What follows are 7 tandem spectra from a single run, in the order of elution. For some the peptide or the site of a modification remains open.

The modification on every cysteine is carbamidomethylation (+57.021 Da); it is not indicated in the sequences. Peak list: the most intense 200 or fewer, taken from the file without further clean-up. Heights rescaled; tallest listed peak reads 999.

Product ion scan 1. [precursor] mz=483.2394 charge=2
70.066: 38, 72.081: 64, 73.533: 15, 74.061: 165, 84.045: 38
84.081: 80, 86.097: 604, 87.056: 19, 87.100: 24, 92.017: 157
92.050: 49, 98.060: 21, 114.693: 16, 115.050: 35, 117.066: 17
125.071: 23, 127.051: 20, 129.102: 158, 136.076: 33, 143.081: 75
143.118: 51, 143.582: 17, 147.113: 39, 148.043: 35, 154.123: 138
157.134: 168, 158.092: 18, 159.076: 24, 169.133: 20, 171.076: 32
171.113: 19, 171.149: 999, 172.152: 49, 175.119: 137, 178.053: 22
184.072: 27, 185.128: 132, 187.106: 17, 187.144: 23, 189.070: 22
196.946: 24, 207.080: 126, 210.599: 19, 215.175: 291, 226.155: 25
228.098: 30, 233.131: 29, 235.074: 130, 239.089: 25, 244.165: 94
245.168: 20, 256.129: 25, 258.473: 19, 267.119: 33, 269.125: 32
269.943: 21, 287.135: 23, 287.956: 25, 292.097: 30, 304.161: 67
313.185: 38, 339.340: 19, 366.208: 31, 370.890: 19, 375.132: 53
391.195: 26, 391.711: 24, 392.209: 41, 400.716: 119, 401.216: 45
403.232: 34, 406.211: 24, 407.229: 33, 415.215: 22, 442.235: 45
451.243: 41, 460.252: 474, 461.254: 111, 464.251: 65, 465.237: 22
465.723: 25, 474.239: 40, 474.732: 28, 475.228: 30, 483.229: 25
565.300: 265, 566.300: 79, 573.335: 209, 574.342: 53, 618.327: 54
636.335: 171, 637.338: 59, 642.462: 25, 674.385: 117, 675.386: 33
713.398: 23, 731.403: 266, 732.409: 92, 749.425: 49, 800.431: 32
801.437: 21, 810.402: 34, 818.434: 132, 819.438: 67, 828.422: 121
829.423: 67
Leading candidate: no peptide assigned

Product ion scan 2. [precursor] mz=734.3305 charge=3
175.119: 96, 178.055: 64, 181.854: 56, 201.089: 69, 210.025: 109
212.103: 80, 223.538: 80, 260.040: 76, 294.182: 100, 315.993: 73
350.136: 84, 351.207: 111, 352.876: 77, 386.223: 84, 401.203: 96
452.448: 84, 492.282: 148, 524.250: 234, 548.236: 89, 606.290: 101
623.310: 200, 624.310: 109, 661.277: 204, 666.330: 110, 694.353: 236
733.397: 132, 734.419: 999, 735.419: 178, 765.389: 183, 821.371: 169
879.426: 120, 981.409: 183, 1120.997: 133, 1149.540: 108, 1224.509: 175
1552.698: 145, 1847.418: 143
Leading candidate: AHDSLVAANPNECTNCGELK with an M+1 precursor
Confidence in the match: probable, 90%
Other candidates: none
Monoisotopic mass: 2198.9685 Da | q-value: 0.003
Matched peaks:
  606.290 y5+
  821.371 y7+
  981.409 y8+
  1224.509 y10+
  661.277 y11++
  524.250 b5+
  623.310 b6+
  694.353 b7+
  765.389 b8+
  879.426 b9+
  212.103 int. NP
  624.310 b6+ isotope

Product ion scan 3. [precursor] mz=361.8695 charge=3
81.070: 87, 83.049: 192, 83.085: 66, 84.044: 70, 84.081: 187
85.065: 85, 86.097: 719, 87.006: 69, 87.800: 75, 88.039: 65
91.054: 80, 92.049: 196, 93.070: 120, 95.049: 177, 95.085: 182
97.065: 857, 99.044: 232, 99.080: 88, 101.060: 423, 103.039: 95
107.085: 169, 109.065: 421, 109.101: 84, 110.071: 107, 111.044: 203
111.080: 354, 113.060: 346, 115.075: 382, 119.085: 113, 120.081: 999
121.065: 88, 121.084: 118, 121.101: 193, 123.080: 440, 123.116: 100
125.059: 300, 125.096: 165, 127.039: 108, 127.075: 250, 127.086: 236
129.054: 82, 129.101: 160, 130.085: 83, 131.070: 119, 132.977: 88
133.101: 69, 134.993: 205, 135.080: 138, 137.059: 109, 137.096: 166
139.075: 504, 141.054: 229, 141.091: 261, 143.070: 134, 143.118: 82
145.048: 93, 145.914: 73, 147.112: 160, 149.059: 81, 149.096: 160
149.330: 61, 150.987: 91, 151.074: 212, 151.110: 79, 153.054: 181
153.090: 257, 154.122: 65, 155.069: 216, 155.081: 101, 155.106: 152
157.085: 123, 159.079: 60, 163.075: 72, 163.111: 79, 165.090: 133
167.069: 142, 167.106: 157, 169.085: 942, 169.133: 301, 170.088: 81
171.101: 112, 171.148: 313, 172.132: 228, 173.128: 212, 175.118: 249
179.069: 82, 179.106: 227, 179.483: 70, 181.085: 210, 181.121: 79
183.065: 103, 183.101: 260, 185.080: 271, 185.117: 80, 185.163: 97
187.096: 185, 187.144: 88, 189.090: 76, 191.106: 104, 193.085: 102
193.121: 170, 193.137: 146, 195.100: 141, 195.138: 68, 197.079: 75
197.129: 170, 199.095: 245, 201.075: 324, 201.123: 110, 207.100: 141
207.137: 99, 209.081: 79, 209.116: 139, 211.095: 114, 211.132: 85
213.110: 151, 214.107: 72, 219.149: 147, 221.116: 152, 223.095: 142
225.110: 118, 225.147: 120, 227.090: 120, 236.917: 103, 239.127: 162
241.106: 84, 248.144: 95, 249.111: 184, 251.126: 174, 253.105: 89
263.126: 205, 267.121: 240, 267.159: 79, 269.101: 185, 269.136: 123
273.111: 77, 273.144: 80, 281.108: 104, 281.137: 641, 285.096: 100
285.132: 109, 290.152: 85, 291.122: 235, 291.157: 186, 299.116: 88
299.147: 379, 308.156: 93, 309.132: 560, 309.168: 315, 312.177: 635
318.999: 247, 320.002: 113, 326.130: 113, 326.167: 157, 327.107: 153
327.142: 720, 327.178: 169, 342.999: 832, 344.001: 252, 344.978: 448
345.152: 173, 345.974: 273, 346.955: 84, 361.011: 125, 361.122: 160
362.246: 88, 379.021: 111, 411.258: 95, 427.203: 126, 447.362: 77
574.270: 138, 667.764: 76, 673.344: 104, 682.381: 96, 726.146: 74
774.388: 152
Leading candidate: PVITVFDHR
Confidence in the match: likely, 75%
Other candidates: none
Matched peaks:
  175.118 y1+
  312.177 y2+
  427.203 y3+
  214.107 y3++
  574.270 y4+
  673.344 y5+
  774.388 y6+
  197.129 b2+
  411.258 b4+
  169.133 a2+
  86.097 immonium L/I
  88.039 immonium D
  110.071 immonium H
  120.081 immonium F
  121.084 immonium F isotope

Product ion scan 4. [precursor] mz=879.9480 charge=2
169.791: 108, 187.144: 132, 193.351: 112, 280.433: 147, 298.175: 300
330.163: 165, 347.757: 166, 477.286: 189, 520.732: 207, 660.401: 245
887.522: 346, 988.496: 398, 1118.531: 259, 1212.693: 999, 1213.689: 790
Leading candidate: EGDTGSPEVQVAILSSR(me)
Confidence in the match: unlikely, 35%
Other candidates: none
Matched peaks:
  660.401 y6+
  887.522 y8+
  1212.693 y11+
  1213.689 y11+ isotope

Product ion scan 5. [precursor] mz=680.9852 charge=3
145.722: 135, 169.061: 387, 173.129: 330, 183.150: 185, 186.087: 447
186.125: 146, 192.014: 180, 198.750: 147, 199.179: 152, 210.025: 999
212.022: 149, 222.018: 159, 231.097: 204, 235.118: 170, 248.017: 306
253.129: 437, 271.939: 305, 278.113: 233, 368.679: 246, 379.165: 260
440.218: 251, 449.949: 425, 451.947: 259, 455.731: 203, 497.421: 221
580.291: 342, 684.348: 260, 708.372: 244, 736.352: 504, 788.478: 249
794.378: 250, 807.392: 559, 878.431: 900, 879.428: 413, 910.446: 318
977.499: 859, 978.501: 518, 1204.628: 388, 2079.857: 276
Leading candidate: GQEEETYNIVAAHGYFGR
Confidence in the match: probable, 90%
Other candidates: none
Monoisotopic mass: 2039.9337 Da | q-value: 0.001 | Specificity: one end was not made by the enzyme
Matched peaks:
  736.352 y6+
  368.679 y6++
  807.392 y7+
  878.431 y8+
  977.499 y9+
  1204.628 y11+
  684.348 y12++
  186.087 b2+
  169.061 b2-NH3+
  379.165 int. TYN
  879.428 y8+ isotope
  978.501 y9+ isotope

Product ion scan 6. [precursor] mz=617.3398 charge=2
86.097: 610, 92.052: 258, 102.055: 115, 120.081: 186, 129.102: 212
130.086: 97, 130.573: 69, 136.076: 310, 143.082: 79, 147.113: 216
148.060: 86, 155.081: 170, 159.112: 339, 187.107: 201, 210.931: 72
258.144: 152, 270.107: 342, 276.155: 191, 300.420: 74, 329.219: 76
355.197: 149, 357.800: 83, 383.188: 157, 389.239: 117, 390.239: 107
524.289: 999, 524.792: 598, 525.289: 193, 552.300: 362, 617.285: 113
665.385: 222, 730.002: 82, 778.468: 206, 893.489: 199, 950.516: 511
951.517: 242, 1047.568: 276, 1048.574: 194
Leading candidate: not identified

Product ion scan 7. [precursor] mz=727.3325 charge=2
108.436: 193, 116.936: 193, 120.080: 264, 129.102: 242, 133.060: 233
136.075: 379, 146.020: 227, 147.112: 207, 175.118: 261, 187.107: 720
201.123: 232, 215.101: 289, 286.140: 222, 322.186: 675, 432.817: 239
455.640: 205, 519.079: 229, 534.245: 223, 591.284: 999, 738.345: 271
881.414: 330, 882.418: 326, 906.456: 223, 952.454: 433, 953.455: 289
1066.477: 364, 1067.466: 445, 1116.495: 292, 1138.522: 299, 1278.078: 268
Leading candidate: DVTGEAE(me)FPGDFR
Confidence in the match: probable, 90%
Other candidates: none
Monoisotopic mass: 1452.6521 Da | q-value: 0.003
Matched peaks:
  175.118 y1+
  322.186 y2+
  591.284 y5+
  738.345 y6+
  881.414 y7+
  952.454 y8+
  1138.522 y10+
  215.101 b2+
  187.107 a2+
  201.123 int. VT
  120.080 immonium F
  882.418 y7+ isotope
  953.455 y8+ isotope

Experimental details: The sample: organism: bacterioplankton community (unclassified bacteria); material: seawater, 0.2-3 µm filter fraction (free-living bacteria); setting: coastal North Sea, 1 m depth, spring phytoplankton bloom; time: sampling day 7; time of day: 9 pm (late); fraction: gel slice 20. Digest: trypsin. MS instrument: Q Exactive | fragmentation: HCD.